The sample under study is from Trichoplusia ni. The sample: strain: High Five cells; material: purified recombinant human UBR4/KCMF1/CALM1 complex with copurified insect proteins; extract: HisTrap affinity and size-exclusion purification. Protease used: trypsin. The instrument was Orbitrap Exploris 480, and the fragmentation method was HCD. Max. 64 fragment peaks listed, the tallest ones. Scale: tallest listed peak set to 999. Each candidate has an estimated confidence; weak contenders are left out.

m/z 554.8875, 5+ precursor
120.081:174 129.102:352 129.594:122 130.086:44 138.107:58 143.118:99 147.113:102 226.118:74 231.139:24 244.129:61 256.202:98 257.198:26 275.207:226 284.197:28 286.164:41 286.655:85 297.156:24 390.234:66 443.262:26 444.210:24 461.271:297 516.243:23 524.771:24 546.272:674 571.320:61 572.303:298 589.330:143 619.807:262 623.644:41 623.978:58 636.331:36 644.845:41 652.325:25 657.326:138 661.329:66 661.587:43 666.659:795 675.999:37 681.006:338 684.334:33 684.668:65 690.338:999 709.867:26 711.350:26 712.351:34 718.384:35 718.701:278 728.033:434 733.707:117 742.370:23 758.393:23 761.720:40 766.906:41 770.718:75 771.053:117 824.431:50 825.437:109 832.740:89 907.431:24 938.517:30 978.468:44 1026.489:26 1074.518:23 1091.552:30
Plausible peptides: not identified